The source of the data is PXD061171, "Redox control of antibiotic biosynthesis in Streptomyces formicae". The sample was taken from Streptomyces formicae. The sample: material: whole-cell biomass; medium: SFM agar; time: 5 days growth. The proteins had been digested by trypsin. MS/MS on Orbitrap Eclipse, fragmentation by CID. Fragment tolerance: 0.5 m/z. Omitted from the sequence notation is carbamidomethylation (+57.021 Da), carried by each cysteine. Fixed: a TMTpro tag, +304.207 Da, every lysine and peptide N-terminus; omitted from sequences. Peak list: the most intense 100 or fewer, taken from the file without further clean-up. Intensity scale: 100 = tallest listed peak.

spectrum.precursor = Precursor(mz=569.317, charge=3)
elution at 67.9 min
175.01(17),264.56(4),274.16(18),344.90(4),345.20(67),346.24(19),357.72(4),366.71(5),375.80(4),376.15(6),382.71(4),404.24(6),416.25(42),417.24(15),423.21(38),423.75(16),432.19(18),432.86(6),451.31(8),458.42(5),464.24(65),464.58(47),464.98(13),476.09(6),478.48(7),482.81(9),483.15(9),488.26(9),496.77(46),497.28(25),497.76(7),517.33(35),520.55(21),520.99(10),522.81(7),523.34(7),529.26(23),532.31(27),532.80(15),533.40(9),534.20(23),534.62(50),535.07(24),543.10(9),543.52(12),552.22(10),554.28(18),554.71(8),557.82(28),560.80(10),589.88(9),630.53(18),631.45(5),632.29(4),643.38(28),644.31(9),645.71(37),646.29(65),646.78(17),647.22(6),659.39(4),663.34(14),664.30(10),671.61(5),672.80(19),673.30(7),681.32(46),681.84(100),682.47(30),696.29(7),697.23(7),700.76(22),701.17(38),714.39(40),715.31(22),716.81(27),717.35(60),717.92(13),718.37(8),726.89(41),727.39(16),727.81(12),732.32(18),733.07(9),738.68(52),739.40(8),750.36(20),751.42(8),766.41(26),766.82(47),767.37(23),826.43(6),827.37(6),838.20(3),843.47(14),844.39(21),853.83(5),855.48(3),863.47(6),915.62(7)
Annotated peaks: 175.01: y1 +R; 274.16: y2 +V; 345.20: y3 +A; 416.25: y4 +A; 529.26: y5 +L; 643.38: y6 +N; 714.39: y7 +A; 357.72: y7++; 843.47: y8 +E; 557.82: y11++ +ASL; 663.34: b4; 750.36: b5 +S; 863.47: b6 +L; 496.77: b7++ +E; 532.31: b8++ +A; 646.29: b10++ +NL; 681.84: b11++ +A; 717.35: b12++ +A; 766.82: b13++ +V; 517.33: b2-H2O; 732.32: b5-H2O; 417.24: y4 iso1; 644.31: y6 iso1; 715.31: y7 iso1; 751.42: b5 iso1
Call: TEGASLEANLAAVR (99%)
Modified residues: only the fixed ones
Calculated mass: 1704.9331 Da
Intensity explained: 40%
Bonds covered: 11 of 13
From protein: Pseudouridine-5'-phosphate glycosidase (psuG, A0A291Q5A5)
Residues the ladder does not order: T1-G3